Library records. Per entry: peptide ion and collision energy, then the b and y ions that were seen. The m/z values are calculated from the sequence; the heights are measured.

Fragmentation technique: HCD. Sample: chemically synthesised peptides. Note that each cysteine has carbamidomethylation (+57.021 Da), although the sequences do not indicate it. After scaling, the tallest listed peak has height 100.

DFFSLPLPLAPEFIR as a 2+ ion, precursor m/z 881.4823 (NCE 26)
peak 175.119 / 1.0 <y1>; peak 263.103 / 13.9 <b2>; peak 410.171 / 9.7 <b3>; peak 471.774 / 8.5 <y8^2>; peak 497.203 / 6.7 <b4>;
peak 576.842 / 4.5 <y10^2>; peak 610.287 / 4.6 <b5>; peak 633.384 / 3.9 <y11^2>; peak 661.367 / 7.5 <y5>; peak 732.404 / 4.1 <y6>;
peak 845.488 / 0.9 <y7>; peak 942.541 / 28.4 <y8>; peak 1055.625 / 2.4 <y9>; peak 1152.678 / 100.0 <y10>; peak 1265.762 / 3.2 <y11>;
peak 1352.794 / 3.3 <y12>

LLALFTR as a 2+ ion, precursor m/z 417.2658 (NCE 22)
peak 175.119 / 0.8 <y1>; peak 227.175 / 31.2 <b2>; peak 268.663 / 0.4 <y4^2>; peak 276.167 / 1.8 <y2>; peak 298.213 / 9.4 <b3>;
peak 304.182 / 0.9 <y5^2>; peak 360.724 / 2.5 <y6^2>; peak 411.297 / 1.0 <b4>; peak 423.235 / 12.8 <y3>; peak 536.319 / 15.9 <y4>;
peak 558.365 / 0.1 <b5>; peak 607.356 / 100.0 <y5>; peak 720.440 / 12.3 <y6>

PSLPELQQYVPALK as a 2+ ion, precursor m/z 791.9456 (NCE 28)
peak 147.113 / 9.3 <y1>; peak 185.092 / 34.5 <b2>; peak 260.197 / 8.2 <y2>; peak 298.176 / 36.2 <b3>; peak 331.234 / 3.3 <y3>;
peak 395.229 / 1.7 <b4>; peak 428.287 / 89.6 <y4>; peak 524.271 / 6.0 <b5>; peak 527.355 / 11.3 <y5>; peak 637.356 / 8.1 <b6>;
peak 643.361 / 95.3 <y11^2>; peak 690.419 / 10.3 <y6>; peak 699.903 / 36.0 <y12^2>; peak 765.414 / 7.9 <b7>; peak 818.477 / 15.4 <y7>;
peak 893.473 / 12.9 <b8>; peak 946.536 / 18.8 <y8>; peak 1056.536 / 7.4 <b9>; peak 1059.620 / 12.8 <y9>; peak 1155.604 / 20.6 <b10>;
peak 1188.662 / 8.0 <y10>; peak 1285.715 / 100.0 <y11>; peak 1323.694 / 4.1 <b12>; peak 1398.799 / 5.8 <y12>; peak 1436.778 / 2.7 <b13>;
peak 1485.831 / 5.5 <y13>

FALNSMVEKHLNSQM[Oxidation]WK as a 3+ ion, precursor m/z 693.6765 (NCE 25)
peak 147.113 / 16.2 <y1>; peak 219.113 / 85.4 <b2>; peak 332.197 / 17.1 <b3>; peak 333.192 / 6.1 <y2>; peak 446.240 / 6.8 <b4>;
peak 530.256 / 27.3 <y8^2>; peak 533.272 / 2.7 <b5>; peak 579.292 / 8.4 <b10^2>; peak 594.303 / 13.5 <y9^2>; peak 608.286 / 3.8 <y4>;
peak 635.834 / 10.4 <b11^2>; peak 658.824 / 10.1 <y10^2>; peak 692.856 / 2.9 <b12^2>; peak 695.318 / 8.0 <y5>; peak 708.359 / 24.4 <y11^2>;
peak 773.879 / 21.8 <y12^2>; peak 809.361 / 18.3 <y6>; peak 817.395 / 52.3 <y13^2>; peak 874.416 / 100.0 <y14^2>; peak 922.445 / 28.3 <y7>;
peak 930.958 / 85.8 <y15^2>; peak 966.477 / 22.3 <y16^2>; peak 1059.504 / 7.9 <y8>; peak 1187.599 / 4.3 <y9>

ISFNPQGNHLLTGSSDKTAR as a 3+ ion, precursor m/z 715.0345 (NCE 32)
peak 175.119 / 4.1 <y1>; peak 201.123 / 16.6 <b2>; peak 238.153 / 0.7 <y4^2>; peak 246.156 / 1.0 <y2>; peak 347.204 / 2.3 <y3>;
peak 348.192 / 0.9 <b3>; peak 382.698 / 0.5 <y7^2>; peak 411.209 / 0.9 <y8^2>; peak 461.733 / 3.3 <y9^2>; peak 462.235 / 7.6 <b4>;
peak 475.299 / 11.1 <y4>; peak 559.287 / 1.0 <b5>; peak 590.326 / 1.0 <y5>; peak 643.347 / 3.5 <y12^2>; peak 677.358 / 4.5 <y6>;
peak 700.368 / 2.2 <y13^2>; peak 728.879 / 14.6 <y14^2>; peak 764.390 / 3.5 <y7>; peak 792.908 / 6.4 <y15^2>; peak 821.411 / 13.8 <y8>;
peak 841.434 / 100.0 <y16^2>; peak 898.456 / 16.6 <y17^2>; peak 898.950 / 16.7 <b17^2>; peak 922.459 / 22.0 <y9>; peak 971.990 / 12.0 <y18^2>;
peak 995.469 / 2.4 <b9>; peak 1015.506 / 15.3 <y19^2>; peak 1035.543 / 16.4 <y10>; peak 1148.627 / 7.1 <y11>; peak 1285.686 / 2.6 <y12>;
peak 1456.750 / 1.0 <y14>

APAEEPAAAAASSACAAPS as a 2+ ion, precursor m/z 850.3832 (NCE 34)
peak 106.050 / 1.6 <y1>; peak 169.097 / 9.8 <b2>; peak 203.103 / 100.0 <y2>; peak 240.134 / 7.1 <b3>; peak 274.140 / 8.9 <y3>;
peak 369.177 / 4.6 <b4>; peak 498.219 / 11.3 <b5>; peak 595.272 / 4.3 <b6>; peak 666.309 / 9.0 <b7>; peak 737.346 / 11.7 <b8>;
peak 808.384 / 19.4 <b9>; peak 879.421 / 18.5 <b10>; peak 950.458 / 10.7 <b11>; peak 1037.490 / 4.1 <b12>; peak 1124.522 / 2.0 <b13>;
peak 1195.559 / 2.3 <b14>

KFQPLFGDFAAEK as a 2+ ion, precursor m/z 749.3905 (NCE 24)
peak 147.113 / 12.9 <y1>; peak 276.155 / 9.2 <y2>; peak 276.171 / 10.0 <b2>; peak 347.193 / 8.5 <y3>; peak 404.229 / 49.8 <b3>;
peak 418.230 / 4.2 <y4>; peak 499.253 / 1.8 <y9^2>; peak 501.282 / 1.4 <b4>; peak 540.779 / 2.3 <b9^2>; peak 547.779 / 7.3 <y10^2>;
peak 565.298 / 19.6 <y5>; peak 576.298 / 2.8 <b10^2>; peak 611.809 / 11.0 <y11^2>; peak 611.816 / 11.0 <b11^2>; peak 614.366 / 5.3 <b5>;
peak 676.338 / 1.1 <b12^2>; peak 680.325 / 2.4 <y6>; peak 685.343 / 3.7 <y12^2>; peak 737.346 / 20.8 <y7>; peak 761.434 / 7.9 <b6>;
peak 818.456 / 0.7 <b7>; peak 884.415 / 12.5 <y8>; peak 933.483 / 13.5 <b8>; peak 997.499 / 4.1 <y9>; peak 1080.551 / 3.0 <b9>;
peak 1094.552 / 100.0 <y10>; peak 1151.588 / 5.6 <b10>; peak 1222.610 / 18.7 <y11>; peak 1222.625 / 18.7 <b11>; peak 1351.668 / 10.3 <b12>;
peak 1369.679 / 16.4 <y12>

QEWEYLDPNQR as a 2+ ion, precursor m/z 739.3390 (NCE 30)
peak 175.119 / 3.8 <y1>; peak 258.108 / 13.6 <b2>; peak 303.178 / 1.1 <y2>; peak 417.220 / 1.1 <y3>; peak 444.188 / 6.6 <b3>;
peak 514.273 / 100.0 <y4>; peak 573.230 / 4.3 <b4>; peak 610.788 / 0.8 <y9^2>; peak 629.300 / 25.0 <y5>; peak 736.294 / 1.0 <b5>;
peak 742.384 / 22.3 <y6>; peak 849.378 / 0.7 <b6>; peak 905.448 / 34.5 <y7>; peak 1034.490 / 18.5 <y8>; peak 1220.569 / 22.8 <y9>;
peak 1349.612 / 2.2 <y10>

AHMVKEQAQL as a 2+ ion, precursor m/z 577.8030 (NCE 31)
peak 132.102 / 2.9 <y1>; peak 209.103 / 100.0 <b2>; peak 260.160 / 7.4 <y2>; peak 331.198 / 2.2 <y3>; peak 340.144 / 42.4 <b3>;
peak 412.708 / 5.1 <b7^2>; peak 439.212 / 22.8 <b4>; peak 448.226 / 7.7 <b8^2>; peak 459.256 / 3.3 <y4>; peak 512.256 / 6.3 <b9^2>;
peak 542.284 / 13.0 <y9^2>; peak 567.307 / 3.6 <b5>; peak 696.350 / 4.1 <b6>; peak 716.394 / 11.8 <y6>; peak 815.462 / 16.7 <y7>;
peak 824.408 / 14.0 <b7>; peak 895.445 / 15.9 <b8>; peak 946.503 / 38.0 <y8>

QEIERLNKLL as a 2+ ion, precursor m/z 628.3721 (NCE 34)
peak 132.102 / 37.0 <y1>; peak 245.186 / 43.9 <y2>; peak 258.108 / 38.0 <b2>; peak 373.281 / 14.9 <y3>; peak 506.283 / 25.4 <b8^2>;
peak 562.825 / 100.0 <b9^2>; peak 656.336 / 23.4 <b5>; peak 769.420 / 25.8 <b6>; peak 883.463 / 79.9 <b7>; peak 885.552 / 42.2 <y7>;
peak 998.636 / 80.5 <y8>; peak 1011.558 / 74.6 <b8>; peak 1127.678 / 22.9 <y9>

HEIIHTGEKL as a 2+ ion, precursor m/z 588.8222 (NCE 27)
peak 260.197 / 19.4 <y2>; peak 267.109 / 47.2 <b2>; peak 380.193 / 17.7 <b3>; peak 459.227 / 14.3 <b8^2>; peak 523.275 / 100.0 <b9^2>;
peak 547.309 / 13.7 <y5>; peak 684.367 / 13.3 <y6>; peak 797.452 / 15.5 <y7>; peak 910.536 / 59.0 <y8>; peak 917.448 / 19.6 <b8>;
peak 1039.578 / 44.1 <y9>

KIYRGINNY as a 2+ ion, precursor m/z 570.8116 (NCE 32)
peak 182.081 / 20.0 <y1>; peak 242.186 / 7.8 <b2>; peak 296.124 / 10.7 <y2>; peak 366.232 / 2.2 <b6^2>; peak 405.250 / 1.8 <b3>;
peak 410.167 / 3.9 <y3>; peak 423.253 / 14.7 <b7^2>; peak 480.275 / 21.4 <b8^2>; peak 561.351 / 5.3 <b4>; peak 618.372 / 4.1 <b5>;
peak 731.456 / 16.5 <b6>; peak 736.374 / 16.3 <y6>; peak 845.499 / 37.6 <b7>; peak 899.437 / 100.0 <y7>; peak 959.542 / 21.9 <b8>;
peak 1012.521 / 67.5 <y8>

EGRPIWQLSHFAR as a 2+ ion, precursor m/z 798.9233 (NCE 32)
peak 175.119 / 53.3 <y1>; peak 246.156 / 8.3 <y2>; peak 343.172 / 86.1 <b3>; peak 393.224 / 9.4 <y3>; peak 434.227 / 3.0 <b7^2>;
peak 522.772 / 5.4 <y8^2>; peak 530.283 / 10.3 <y4>; peak 534.285 / 3.1 <b9^2>; peak 553.309 / 4.6 <b5>; peak 579.314 / 3.1 <y9^2>;
peak 602.815 / 16.6 <b10^2>; peak 617.315 / 18.1 <y5>; peak 627.841 / 20.0 <y10^2>; peak 676.349 / 14.8 <b11^2>; peak 705.891 / 5.0 <y11^2>;
peak 711.867 / 11.2 <b12^2>; peak 730.399 / 20.3 <y6>; peak 734.402 / 79.2 <y12^2>; peak 739.389 / 5.5 <b6>; peak 858.458 / 25.6 <y7>;
peak 867.447 / 8.0 <b7>; peak 980.531 / 10.8 <b8>; peak 1044.537 / 34.6 <y8>; peak 1067.563 / 17.7 <b9>; peak 1157.621 / 6.4 <y9>;
peak 1204.622 / 9.0 <b10>; peak 1254.674 / 100.0 <y10>; peak 1351.691 / 3.0 <b11>; peak 1422.728 / 11.6 <b12>

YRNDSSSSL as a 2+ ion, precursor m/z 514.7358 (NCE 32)
peak 132.102 / 82.7 <y1>; peak 219.134 / 100.0 <y2>; peak 275.124 / 3.5 <b4^2>; peak 306.166 / 5.7 <y3>; peak 318.640 / 8.7 <b5^2>;
peak 320.172 / 7.0 <b2>; peak 362.156 / 3.2 <b6^2>; peak 405.672 / 0.9 <b7^2>; peak 434.215 / 3.4 <b3>; peak 549.242 / 39.2 <b4>;
peak 636.274 / 35.5 <b5>; peak 723.306 / 52.5 <b6>; peak 810.338 / 61.3 <b7>; peak 865.401 / 1.3 <y8>; peak 897.370 / 45.7 <b8>